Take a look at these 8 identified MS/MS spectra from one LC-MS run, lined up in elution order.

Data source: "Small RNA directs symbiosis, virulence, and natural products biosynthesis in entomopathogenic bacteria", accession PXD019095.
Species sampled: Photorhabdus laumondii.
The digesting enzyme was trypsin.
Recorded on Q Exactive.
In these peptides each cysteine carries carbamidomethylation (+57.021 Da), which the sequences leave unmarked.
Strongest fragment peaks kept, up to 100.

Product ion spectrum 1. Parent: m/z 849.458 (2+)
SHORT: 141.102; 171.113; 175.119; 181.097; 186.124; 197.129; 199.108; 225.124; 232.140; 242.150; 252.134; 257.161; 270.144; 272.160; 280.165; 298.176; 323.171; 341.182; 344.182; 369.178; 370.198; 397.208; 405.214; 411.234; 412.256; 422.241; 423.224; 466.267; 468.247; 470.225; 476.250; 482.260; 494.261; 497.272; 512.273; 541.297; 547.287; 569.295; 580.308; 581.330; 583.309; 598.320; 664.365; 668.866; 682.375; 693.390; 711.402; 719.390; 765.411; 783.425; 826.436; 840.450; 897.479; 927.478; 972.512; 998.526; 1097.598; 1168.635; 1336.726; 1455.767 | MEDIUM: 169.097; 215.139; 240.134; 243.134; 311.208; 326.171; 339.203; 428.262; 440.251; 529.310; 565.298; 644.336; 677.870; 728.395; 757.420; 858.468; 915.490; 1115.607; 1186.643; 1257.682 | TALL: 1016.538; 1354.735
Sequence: ELTPAAVTGTLDTPVGR (99%)
What each peak is:
1016.54	y10
1354.74	y14
915.49	y9
1115.61	y11
677.87	y14^2+
240.13	int PAA
529.31	y5
1186.64	y12
339.20	int PAAV
243.13	b2
215.14	a2
169.10	int PA
428.26	y4
326.17	b3-18
440.25	int PAAVT
644.34	y6
858.47	y8
1257.68	y13
565.30	b6-18
757.42	y7
728.40	y15^2+
494.26	b5-18
344.18	b3
341.18	int TPAA
668.87	y14-18^2+
583.31	b6
719.39	y15-18^2+
141.10	int PA-28
270.14	int TPA
998.53	y10-18
664.37	b7-18
225.12	b2-18
682.38	b7
232.14	y2
423.22	b4-18
252.13	int TPA-18
512.27	b5
840.45	b9
298.18	int TPV
199.11	int TP
197.13	int PV
171.11	int AV
1336.73	y14-18
765.41	b8-18
1168.64	y12-18
175.12	y1
897.48	y9-18
1097.60	y11-18
181.10	int TP-18
497.27	int PAAVTG
280.17	int TPV-18
783.43	b8
272.16	int AVT
411.23	y4-17
242.15	int AAV

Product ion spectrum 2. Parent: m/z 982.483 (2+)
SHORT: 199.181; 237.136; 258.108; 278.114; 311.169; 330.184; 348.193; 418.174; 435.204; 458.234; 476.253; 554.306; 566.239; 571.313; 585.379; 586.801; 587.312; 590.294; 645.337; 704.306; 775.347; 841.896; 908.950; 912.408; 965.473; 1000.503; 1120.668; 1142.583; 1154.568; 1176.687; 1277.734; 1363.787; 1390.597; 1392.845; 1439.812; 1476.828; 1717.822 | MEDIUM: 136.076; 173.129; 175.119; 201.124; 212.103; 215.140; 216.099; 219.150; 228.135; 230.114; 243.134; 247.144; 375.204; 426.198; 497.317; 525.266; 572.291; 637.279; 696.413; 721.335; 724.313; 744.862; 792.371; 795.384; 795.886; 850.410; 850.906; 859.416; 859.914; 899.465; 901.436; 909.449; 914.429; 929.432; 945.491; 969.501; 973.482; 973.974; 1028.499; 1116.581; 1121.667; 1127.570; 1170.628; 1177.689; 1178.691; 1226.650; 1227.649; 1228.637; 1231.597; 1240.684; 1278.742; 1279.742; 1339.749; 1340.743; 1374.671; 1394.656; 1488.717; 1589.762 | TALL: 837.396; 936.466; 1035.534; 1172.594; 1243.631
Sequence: FVQTNMAHVVLSAMMER (99%)
What each peak is:
936.47	y8
1172.59	y10
1035.53	y9
1243.63	y11
837.40	y7
724.31	y6
850.91	y15-17^2+
175.12	y1
973.97	precursor-17^2+
219.15	a2
859.91	y15^2+ M+1
929.43	b8
1028.50	b9
1488.72	y13
1374.67	y12
1589.76	y14
859.42	y15^2+
375.20	b3
795.89	y14^2+ M+1
795.38	y14^2+
247.14	b2
1127.57	b10
973.48	precursor-18^2+
850.41	y15-18^2+
637.28	y5
792.37	b7
721.34	b6
901.44	a8
744.86	y13^2+
201.12	int LS
230.11	int QT
909.45	y16^2+ M+1
228.14	int VQ
216.10	int TN
212.10	int QT-18
173.13	int LS-28
566.24	y4
775.35	b7-17
908.95	y16^2+
586.80	y10^2+
1717.82	y15
418.17	y3-17
590.29	b5
1000.50	a9
435.20	y3
587.31	y10^2+ M+1
476.25	b4
912.41	b8-17
237.14	int HV
704.31	b6-17

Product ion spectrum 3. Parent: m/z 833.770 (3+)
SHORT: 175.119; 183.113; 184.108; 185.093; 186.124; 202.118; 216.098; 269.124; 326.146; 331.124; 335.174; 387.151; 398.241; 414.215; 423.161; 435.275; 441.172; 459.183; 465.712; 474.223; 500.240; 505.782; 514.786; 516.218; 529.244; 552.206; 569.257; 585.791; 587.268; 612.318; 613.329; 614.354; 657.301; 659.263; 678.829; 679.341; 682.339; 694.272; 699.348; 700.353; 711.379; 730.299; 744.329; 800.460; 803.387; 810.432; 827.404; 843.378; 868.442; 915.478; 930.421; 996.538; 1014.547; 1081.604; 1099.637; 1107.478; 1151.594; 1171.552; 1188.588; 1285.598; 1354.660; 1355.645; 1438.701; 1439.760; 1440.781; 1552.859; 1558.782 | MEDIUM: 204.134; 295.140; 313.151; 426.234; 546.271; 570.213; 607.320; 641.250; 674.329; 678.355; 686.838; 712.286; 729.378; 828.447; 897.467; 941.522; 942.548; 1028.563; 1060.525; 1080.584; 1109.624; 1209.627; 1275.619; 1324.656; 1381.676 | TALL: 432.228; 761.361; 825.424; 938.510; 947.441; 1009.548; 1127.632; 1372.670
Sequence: KLSIGDDVISVPSQIWSQNPMGK (99%)
What each peak is:
947.44	y8
1127.63	b11
1372.67	y12
761.36	y7
432.23	y4
313.15	int PSQ
828.45	b8
686.84	y12^2+
1060.53	y9
1109.62	b11-18
1028.56	b10
295.14	int PSQ-18
204.13	y2
426.23	int PSQI
546.27	y5
729.38	b7
674.33	y6
1275.62	y11
185.09	int PS
612.32	int PSQIW
1355.65	y12-17
1188.59	y10
1099.64	a11
657.30	y6-17
1552.86	b15
930.42	y8-17
216.10	int SQ
514.79	b10^2+
1171.55	y10-17
505.78	b10-18^2+
810.43	b8-18
800.46	a8
335.17	y3
744.33	y7-17
1354.66	y12-18
465.71	y8-17^2+
585.79	y10-18^2+
613.33	int PSQIW M+1
414.22	y4-18
387.15	int GDDV
614.35	b6
516.22	int WSQN
186.12	y2-18
474.22	y8^2+
699.35	int PSQIWS
1558.78	y14
529.24	y5-17
Looks chimeric with: AGTGGDEAAIFAGDLFR [z=2] - y1 175.12, y3 435.28, b6 459.18, y5 607.32, b8 659.26, y6 678.36, b9 730.30, y7 825.42, b10 843.38, y8 938.51, y9 1009.55, y10 1080.58, y11 1209.63, y12 1324.66, y13 1381.68, y14 1438.70

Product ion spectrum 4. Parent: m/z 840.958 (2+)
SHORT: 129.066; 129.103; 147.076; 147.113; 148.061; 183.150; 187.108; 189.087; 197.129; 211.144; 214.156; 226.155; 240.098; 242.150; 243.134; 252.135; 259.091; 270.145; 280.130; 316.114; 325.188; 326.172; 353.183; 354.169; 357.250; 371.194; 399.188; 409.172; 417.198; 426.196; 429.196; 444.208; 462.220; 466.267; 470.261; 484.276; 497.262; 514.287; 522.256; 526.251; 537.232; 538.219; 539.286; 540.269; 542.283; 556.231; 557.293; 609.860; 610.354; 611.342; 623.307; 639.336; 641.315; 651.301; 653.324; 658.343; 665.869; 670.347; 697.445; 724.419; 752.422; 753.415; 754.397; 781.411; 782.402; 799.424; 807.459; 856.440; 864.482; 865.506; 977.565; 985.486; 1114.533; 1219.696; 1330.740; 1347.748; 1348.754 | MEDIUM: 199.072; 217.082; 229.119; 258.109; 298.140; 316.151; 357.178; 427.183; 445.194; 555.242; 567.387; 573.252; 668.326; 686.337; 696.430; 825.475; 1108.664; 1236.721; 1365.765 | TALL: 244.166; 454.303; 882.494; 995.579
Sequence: ESVEQILGEELPLPK (99%)
What each peak is:
882.49	y8
995.58	y9
244.17	y2
454.30	y4
1108.66	y10
298.14	b3-18
258.11	int EQ
1236.72	y11
668.33	b6-18
555.24	b5-18
567.39	y5
1365.77	y12
573.25	b5
427.18	b4-18
686.34	b6
199.07	b2-18
357.18	int VEQ
229.12	int VE
217.08	b2
316.15	b3
696.43	y6
825.48	y7
445.19	b4
240.10	int EQ-18
1219.70	y11-17
226.16	y2-18
353.18	int EQI-18
371.19	int EQI
444.21	int SVEQ
429.20	int LGEE
556.23	b5-17
147.11	y1
781.41	b7-18
658.34	a6
242.15	int QI
316.11	int GEE
214.16	int QI-28
129.10	y1-18
799.42	b7
610.35	y11-17^2+
697.45	y6 M+1
357.25	y3
609.86	y11-18^2+
243.13	int EL
417.20	a4
470.26	int VEQI
1114.53	b10
183.15	int LP-28
189.09	a2
187.11	int SV
977.57	y9-18
211.14	int LP
782.40	b7-17
985.49	b9
856.44	b8
864.48	y8-18
484.28	int EQIL
259.09	int EE
807.46	y7-18
1347.75	y12-18

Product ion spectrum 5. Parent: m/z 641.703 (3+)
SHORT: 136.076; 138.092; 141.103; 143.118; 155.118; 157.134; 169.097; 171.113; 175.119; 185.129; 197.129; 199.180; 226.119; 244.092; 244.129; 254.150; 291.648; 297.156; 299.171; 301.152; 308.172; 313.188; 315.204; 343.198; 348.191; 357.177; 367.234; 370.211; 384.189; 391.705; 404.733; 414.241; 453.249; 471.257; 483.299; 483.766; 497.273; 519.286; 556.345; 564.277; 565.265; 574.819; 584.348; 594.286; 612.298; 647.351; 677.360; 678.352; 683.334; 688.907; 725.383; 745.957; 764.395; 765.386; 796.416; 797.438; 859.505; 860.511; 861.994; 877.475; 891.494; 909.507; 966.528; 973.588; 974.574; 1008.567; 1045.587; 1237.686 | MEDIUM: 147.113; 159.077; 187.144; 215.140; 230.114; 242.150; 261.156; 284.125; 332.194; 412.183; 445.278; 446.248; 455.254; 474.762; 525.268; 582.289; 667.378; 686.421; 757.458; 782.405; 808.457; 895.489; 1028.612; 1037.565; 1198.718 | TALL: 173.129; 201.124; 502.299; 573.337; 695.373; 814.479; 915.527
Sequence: VTPADQIGIITGALAGIANK (99%)
What each peak is:
915.53	y10
814.48	y9
502.30	y5
573.34	y6
173.13	a2
201.12	b2
686.42	y7
332.19	y3
582.29	int PADQIG
412.18	int PADQ
1028.61	y11
895.49	b9
525.27	int PADQI
782.41	b8
757.46	y8
261.16	y2
187.14	int IT-28
215.14	int IT
284.13	int PAD
242.15	int QI
1198.72	y13
230.11	int TGA
445.28	y4
159.08	int TG
147.11	y1
343.20	int ITGA
877.48	b9-18
313.19	int GALA
612.30	b6
169.10	int PA
197.13	int IT-18
764.40	b8-18
143.12	int IG-28
725.38	b7
244.13	y2-17
171.11	int IG
185.13	int AL
157.13	int AL-28
861.99	y18^2+
1237.69	b13
244.09	int DQ
1008.57	b10
765.39	b8-17
141.10	int PA-28
594.29	b6-18
299.17	int QIG
357.18	int DQI

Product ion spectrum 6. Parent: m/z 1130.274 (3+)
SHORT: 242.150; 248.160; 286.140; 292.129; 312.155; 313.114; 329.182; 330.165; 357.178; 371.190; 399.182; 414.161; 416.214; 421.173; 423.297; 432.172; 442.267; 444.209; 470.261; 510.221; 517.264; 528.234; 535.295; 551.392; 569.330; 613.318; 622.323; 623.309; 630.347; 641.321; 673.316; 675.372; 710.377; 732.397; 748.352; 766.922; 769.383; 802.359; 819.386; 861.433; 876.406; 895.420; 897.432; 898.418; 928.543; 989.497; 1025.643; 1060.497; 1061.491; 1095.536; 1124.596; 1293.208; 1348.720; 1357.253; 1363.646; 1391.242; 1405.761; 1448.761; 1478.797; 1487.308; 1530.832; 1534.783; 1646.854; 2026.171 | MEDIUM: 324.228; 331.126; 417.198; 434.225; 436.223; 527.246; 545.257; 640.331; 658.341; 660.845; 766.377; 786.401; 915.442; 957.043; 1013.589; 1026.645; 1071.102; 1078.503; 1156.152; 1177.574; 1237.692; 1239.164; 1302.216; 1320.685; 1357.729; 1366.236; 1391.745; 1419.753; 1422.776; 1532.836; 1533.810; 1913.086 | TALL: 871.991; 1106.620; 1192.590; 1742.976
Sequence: LTDSQLQEYVADLGLPLIVKPSLEGSSVGMTK (99%)
What each peak is:
1192.59	y12
1742.98	y17
871.99	y17^2+
1106.62	y22^2+
1237.69	y24^2+
1366.24	y26^2+
1302.22	y25^2+
545.26	b5
1156.15	y23^2+
1320.69	y13
1422.78	y27^2+
1419.75	y14
658.34	b6
1357.73	y26-17^2+
1071.10	y21^2+
957.04	y19^2+
1013.59	y20^2+
527.25	b5-18
436.22	y4
915.44	b8
786.40	b7
640.33	b6-18
324.23	int LPL
766.38	y8
1078.50	b9
1532.84	y15
417.20	b4
1913.09	y19
660.85	y13^2+
331.13	int DSQ
1177.57	b10
432.17	int TDSQ
423.30	int PLIV
551.39	int PLIVK
528.23	b5-17
330.17	b3
630.35	a6
312.16	b3-18
641.32	b6-17
444.21	int DSQL
898.42	b8-17
248.16	y2
622.32	y6
897.43	b8-18
329.18	int SQL
242.15	int QL
1293.21	y25-18^2+
895.42	y9
1124.60	precursor-17^3+
1363.65	b12
710.38	y14^2+
1061.49	b9-18 M+1
286.14	int VAD
421.17	int QEY
1060.50	b9-18
313.11	int DSQ-18
535.30	y5
766.92	y15^2+
357.18	int ADLG
2026.17	y20
517.26	a5
371.19	int LQE
1095.54	y11

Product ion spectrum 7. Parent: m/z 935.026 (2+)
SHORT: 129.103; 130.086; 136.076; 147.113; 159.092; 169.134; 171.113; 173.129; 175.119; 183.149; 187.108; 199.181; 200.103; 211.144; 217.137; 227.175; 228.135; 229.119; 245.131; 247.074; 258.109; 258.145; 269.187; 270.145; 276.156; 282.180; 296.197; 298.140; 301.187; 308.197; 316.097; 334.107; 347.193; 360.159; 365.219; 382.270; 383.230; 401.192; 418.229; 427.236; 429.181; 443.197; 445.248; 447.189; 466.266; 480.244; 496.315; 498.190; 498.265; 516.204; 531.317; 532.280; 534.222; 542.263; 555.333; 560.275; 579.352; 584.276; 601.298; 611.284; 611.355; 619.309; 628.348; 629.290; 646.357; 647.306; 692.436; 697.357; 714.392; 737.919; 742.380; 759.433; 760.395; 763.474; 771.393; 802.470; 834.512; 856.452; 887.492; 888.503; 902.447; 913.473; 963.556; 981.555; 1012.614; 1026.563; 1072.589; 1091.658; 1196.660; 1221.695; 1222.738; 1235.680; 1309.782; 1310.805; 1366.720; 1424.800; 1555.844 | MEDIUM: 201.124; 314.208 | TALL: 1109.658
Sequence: SLIMDSLPPISAILAAEK (99%)
What each peak is:
1109.66	y11
201.12	b2
314.21	b3
555.33	y11^2+
629.29	b6-18
579.35	int PPISAI
647.31	b6
360.16	int IMD
1222.74	y12
173.13	a2
1424.80	y14
1555.84	y15
1309.78	y13
1012.61	y10
560.28	b5
296.20	b3-18
802.47	y8
308.20	int LPP
542.26	b5-18
334.11	int MDS
742.38	b7-18
316.10	int MDS-18
129.10	y1-18
447.19	int IMDS
531.32	y5
1310.81	y13 M+1
147.11	y1
211.14	int LP
1091.66	y11-18
466.27	int PPISA
217.14	int IM-28
227.18	int LI
247.07	int MD
258.15	y2-18
347.19	y3
183.15	int LP-28
245.13	int IM
418.23	y4
199.18	int LI-28
445.25	b4
760.40	b7
130.09	y1-17
427.24	b4-18
619.31	a6
532.28	a5
276.16	y2

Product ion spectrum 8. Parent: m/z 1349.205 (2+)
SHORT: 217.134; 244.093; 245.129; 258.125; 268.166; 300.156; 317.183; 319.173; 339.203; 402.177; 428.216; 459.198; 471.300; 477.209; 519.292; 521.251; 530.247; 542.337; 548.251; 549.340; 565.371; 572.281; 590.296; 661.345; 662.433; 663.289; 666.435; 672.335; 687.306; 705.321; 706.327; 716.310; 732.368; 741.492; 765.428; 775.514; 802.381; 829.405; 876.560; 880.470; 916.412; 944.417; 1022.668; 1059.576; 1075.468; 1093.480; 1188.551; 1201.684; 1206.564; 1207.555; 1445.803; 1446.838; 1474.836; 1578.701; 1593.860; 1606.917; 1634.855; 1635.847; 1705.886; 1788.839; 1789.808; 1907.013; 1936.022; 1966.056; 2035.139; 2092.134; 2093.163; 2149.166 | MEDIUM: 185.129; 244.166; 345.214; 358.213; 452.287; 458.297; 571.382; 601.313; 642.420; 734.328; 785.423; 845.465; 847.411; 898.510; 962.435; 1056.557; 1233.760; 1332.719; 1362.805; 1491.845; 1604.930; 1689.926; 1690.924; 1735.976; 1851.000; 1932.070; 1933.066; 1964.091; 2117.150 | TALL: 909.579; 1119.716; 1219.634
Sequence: AWSGFGGALDMLEENPLPAVAIITPK (99%)
What each peak is:
1119.72	y11
909.58	y9
1491.85	y14
244.17	y2
345.21	y3
1233.76	y12
1362.81	y13
1604.93	y15
642.42	y6
1851.00	y17
1735.98	y16
571.38	y5
458.30	y4
1964.09	y18
734.33	b8
185.13	int AL
962.44	b10
847.41	b9
452.29	int PAVAI
245.13	int ML
716.31	b8-18
339.20	int PAVA
1093.48	b11
2149.17	y21
300.16	int ALD
244.09	int EN
565.37	int PAVAII
1788.84	b17
706.33	a8
1207.56	b12 M+1
1206.56	b12
1578.70	b15
741.49	y7
1188.55	b12-18
829.41	b9-18
1075.47	b11-18
268.17	int PAV
258.13	b2
663.29	b7
549.34	int PLPAVA
2093.16	y20 M+1
1022.67	y10
217.13	int ML-28
402.18	b4
2092.13	y20